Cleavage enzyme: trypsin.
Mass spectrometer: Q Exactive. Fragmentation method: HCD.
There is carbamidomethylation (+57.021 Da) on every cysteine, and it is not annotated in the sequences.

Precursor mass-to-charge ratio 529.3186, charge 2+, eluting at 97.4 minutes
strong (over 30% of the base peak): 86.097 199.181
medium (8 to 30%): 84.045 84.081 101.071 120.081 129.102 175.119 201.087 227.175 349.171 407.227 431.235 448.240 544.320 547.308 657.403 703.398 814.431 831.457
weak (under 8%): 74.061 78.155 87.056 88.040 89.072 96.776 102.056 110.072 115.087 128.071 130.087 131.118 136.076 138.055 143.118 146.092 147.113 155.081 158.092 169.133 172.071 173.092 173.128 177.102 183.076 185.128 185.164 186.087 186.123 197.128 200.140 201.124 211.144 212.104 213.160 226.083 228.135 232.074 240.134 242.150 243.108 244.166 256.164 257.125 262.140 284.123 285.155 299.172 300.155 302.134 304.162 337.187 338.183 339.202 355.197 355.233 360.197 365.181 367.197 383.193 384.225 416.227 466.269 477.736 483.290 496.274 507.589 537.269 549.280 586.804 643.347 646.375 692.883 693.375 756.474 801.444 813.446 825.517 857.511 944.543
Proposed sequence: ILQGVVVSDK
Confidence: confident
Next best: none close
Modifications: none; Elemental formula: C47H84N12O15; Calculated monoisotopic mass: 1056.6179 Da; Error: +4.5 ppm; Share of listed intensity explained: 62%; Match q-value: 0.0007; Measured neutral mass: 1056.623 Da; Stretches of unproven order: none
Identified fragments:
immonium Q-17	84.045
immonium K-17	84.081
immonium L/I	86.097
immonium D	88.040
immonium Q	101.071
y1-18	129.102
y1-17	130.087
y1	147.113
QG-28 internal	158.092
QG internal	186.087
a2	199.181
b2	227.175
LQ internal	242.150
GVV internal	256.164
y2	262.140
VSD-18 internal	284.123
QGV internal	285.155
LQG internal	299.172
VSD internal	302.134
y3	349.171
b3	355.233
QGVV internal	384.225
y8-18(2+)	407.227
y8(2+)	416.227
y4	448.240
y5	547.308
y6	646.375
y7	703.398
y8-18	813.446
y8-17	814.431
y8	831.457
y9	944.543